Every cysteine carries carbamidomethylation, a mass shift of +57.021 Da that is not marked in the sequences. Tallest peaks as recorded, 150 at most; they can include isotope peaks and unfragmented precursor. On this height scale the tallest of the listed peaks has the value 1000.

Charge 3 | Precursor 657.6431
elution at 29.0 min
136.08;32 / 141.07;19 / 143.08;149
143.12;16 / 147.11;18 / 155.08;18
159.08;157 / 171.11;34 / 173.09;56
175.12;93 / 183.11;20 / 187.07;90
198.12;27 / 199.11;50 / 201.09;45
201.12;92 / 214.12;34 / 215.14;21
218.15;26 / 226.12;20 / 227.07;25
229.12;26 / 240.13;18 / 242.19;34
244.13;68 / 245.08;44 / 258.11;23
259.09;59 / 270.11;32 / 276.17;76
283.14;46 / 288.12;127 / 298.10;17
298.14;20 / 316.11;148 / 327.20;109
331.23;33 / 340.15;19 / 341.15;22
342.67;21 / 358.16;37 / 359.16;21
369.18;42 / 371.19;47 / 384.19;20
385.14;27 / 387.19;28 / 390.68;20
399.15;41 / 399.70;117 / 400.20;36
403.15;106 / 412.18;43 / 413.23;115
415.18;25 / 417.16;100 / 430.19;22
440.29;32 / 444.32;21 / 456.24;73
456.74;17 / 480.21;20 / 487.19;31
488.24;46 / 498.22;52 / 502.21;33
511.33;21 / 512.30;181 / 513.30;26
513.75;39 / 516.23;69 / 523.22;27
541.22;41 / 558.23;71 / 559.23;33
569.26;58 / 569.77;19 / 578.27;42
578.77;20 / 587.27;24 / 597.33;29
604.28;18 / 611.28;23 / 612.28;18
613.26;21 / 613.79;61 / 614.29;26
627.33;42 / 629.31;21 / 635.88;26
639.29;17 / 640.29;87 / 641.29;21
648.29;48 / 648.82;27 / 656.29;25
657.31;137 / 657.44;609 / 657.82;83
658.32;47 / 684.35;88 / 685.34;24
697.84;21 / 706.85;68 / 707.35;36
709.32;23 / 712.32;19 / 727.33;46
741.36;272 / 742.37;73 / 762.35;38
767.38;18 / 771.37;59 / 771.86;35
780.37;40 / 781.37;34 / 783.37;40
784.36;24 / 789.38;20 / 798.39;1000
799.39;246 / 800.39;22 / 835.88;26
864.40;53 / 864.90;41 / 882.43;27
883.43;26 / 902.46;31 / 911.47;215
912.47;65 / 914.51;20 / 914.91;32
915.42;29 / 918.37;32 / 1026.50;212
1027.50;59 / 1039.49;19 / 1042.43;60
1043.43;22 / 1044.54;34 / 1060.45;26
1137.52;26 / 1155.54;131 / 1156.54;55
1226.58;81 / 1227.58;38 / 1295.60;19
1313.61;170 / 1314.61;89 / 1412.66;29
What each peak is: y1+ +R at 175.12, y2+ +T at 276.17, y3+ +H at 413.23, y4+ +V at 512.30, y5+ +D at 627.33, y6+ +G at 684.35, y6++ at 342.67, y7+ +G at 741.36, y7++ at 371.19, y8+ +G at 798.39, y8++ at 399.70, y9+ +L at 911.47, y9++ at 456.24, y10+ +D at 1026.50, y10++ at 513.75, y11+ +E at 1155.54, y11++ at 578.27, y12+ +A at 1226.58, y12++ at 613.79, y13+ +S at 1313.61, y14+ +V at 1412.66, y14++ at 706.85, y15++ +E at 771.37, y16++ +E at 835.88, y17++ +G at 864.40, b2+ +AA at 143.08, b3+ +T at 244.13, b5+ +GE at 430.19, b11+ at 1060.45, y8-H2O+ at 780.37, y11-H2O++ at 569.26, y13-H2O+ at 1295.60, y14-H2O++ at 697.84, y15-H2O++ at 762.35, b3-H2O+ at 226.12, b4-H2O+ at 283.14, b5-H2O+ at 412.18, b6-H2O+ at 541.22, b7-H2O+ at 640.29, b8-H2O+ at 727.33, b11-H2O+ at 1042.43, int(TG-H2O) at 141.07, int(LG-CO) at 143.12, int(AT-H2O) at 155.08, int(TG) at 159.08, int(LG) at 171.11, int(AT) at 173.09, int(GE) at 187.07, int(AE) at 201.09, int(EV-CO) at 201.12, int(ED-H2O) at 227.07, int(EV) at 229.12, int(ED) at 245.08, int(EE) at 259.09, int(TGE-H2O) at 270.11, int(TGE) at 288.12, int(GEE-H2O) at 298.10, int(GEE) at 316.11, int(EEV-H2O) at 340.15, int(EEV) at 358.16, int(ATGE) at 359.16, int(EVSA) at 387.19, int(SAED) at 403.15, int(GEEV) at 415.18, int(TGEE) at 417.16, y8++ 13C at 400.20, y9++ 13C at 456.74, y4+ 13C at 513.30, y11-H2O++ 13C at 569.77, y11++ 13C at 578.77, y12++ 13C at 614.29, b7-H2O+ 13C at 641.29, y6+ 13C at 685.34, y14++ 13C at 707.35, y7+ 13C at 742.37, y15++ 13C at 771.86, y8+ 13C at 799.39, y8+ 13C2 at 800.39, y17++ 13C at 864.90, y9+ 13C at 912.47, y10+ 13C at 1027.50, b11-H2O+ 13C at 1043.43, y11+ 13C at 1156.54, y12+ 13C at 1227.58, y13+ 13C at 1314.61
Putative IDs:
1) AATGEEVSAEDLGGGDVHTR: near certain
Modified residues: none
Formula: C79H127N25O34
Monoisotopic mass: 1969.8977 Da
Error: +4.9 ppm
Backbone bonds with an ion: 18 of 19
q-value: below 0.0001
Residues whose order the peaks leave open: none

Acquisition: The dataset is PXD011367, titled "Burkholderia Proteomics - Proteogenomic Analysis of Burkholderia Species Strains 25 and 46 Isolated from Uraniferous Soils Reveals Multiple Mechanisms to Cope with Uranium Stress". Species of origin: Burkholderia sp. H5.7(2011). Conditions of this sample: strain: SRS-46; genome: SAMN08567954; material: cells; treatment: untreated (no uranium); dose: 0 µM uranium; time: 1 day; medium: 4 M medium with 0.04% yeast extract. Peptides were generated by digestion with trypsin. The spectra were recorded on Q Exactive.